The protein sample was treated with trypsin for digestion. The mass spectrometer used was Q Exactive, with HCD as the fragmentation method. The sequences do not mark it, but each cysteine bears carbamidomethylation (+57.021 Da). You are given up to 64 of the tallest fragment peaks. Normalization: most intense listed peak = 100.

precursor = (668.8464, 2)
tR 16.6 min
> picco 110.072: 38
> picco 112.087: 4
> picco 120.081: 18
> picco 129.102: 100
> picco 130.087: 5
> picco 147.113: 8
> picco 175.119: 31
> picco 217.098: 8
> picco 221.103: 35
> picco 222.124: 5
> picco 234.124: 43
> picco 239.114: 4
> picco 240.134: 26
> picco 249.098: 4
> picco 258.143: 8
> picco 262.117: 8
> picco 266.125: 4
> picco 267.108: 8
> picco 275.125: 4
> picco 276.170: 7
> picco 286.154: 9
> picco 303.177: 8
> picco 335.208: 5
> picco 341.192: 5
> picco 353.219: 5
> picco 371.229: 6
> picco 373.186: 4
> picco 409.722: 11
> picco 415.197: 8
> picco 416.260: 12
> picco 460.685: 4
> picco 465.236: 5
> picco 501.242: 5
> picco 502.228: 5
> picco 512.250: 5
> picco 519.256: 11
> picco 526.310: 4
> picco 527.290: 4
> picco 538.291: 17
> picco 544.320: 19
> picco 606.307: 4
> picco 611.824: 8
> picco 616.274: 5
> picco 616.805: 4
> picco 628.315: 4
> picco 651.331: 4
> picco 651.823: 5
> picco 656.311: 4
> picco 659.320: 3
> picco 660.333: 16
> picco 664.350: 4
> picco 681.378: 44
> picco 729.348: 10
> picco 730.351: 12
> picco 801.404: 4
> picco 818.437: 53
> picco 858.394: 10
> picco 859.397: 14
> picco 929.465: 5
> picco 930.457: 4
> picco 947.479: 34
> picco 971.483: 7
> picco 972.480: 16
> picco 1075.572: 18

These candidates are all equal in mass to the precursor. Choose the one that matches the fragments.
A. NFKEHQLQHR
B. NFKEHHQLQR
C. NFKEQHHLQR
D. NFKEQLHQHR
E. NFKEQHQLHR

Option B.

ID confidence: firm, 99%
Explained peaks:
110.072 imm H
112.087 imm R-NH3
120.081 imm F
175.119 y1
234.124 a2
239.114 int(EH-CO)
240.134 int(KE-H2O)
249.098 int(EH-H2O)
258.143 int(KE)
262.117 b2
266.125 int(HQ)
267.108 int(EH)
275.125 int(HH)
276.170 int(FK)
286.154 y2-NH3
303.177 y2
341.192 y5++
373.186 b3-NH3
409.722 y6++
416.260 y3
465.236 y7-H2O++
501.242 b4-H2O
502.228 b4-NH3
519.256 b4
526.310 y4-H2O
527.290 y4-NH3
538.291 y8++
544.320 y4
611.824 y9++
628.315 a5
656.311 b5
660.333 parent-NH3++
664.350 y5-NH3
681.378 y5
801.404 y6-NH3
818.437 y6
929.465 y7-H2O
930.457 y7-NH3
947.479 y7
1075.572 y8